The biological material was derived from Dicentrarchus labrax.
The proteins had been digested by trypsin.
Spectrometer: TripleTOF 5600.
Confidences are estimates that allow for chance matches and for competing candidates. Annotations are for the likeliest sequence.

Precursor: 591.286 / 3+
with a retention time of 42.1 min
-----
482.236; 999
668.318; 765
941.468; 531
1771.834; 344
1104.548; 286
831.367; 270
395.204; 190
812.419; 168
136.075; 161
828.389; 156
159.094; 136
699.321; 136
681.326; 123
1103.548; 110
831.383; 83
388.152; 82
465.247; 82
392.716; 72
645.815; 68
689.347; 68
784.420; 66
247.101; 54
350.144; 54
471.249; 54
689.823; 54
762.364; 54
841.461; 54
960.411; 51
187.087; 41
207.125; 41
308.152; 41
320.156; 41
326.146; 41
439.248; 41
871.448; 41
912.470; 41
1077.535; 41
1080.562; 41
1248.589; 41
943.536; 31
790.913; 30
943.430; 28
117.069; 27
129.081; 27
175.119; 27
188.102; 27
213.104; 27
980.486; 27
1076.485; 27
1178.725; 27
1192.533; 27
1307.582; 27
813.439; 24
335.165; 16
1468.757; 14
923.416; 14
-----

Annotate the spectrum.
175.119 (y1 +R), 395.204 (y3 +YG), 482.236 (y4 +S), 668.318 (y5 +W), 831.383 (y6 +Y), 960.411 (y7 +E), 1307.582 (y10 +SFL), 465.247 (b4), 812.419 (b7 +SFL), 941.468 (b8 +E), 471.249 (b8^2+), 1104.548 (b9 +Y), 645.815 (b10^2+ +W), 326.146 (y5-NH3^2+), 681.326 (b6-H2O), 136.075 (immonium Y), 159.094 (immonium W)

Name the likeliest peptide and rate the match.
#1 IDVHSFLEYWSYGR [confident]

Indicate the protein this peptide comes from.
[histone H3]-lysine(4) N-trimethyltransferase (smyd1a, A0A8C4F9Y9), residues 149 to 162.

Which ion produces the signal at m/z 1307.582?
m/z 1307.582 is labelled y10, which refers to the last 10 residues (SFLEYWSYGR), charge 1+.

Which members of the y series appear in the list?
y1, y3, y4, y5, y6, y7 and y10.

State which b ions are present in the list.
b4, b7, b8, b9 and b10.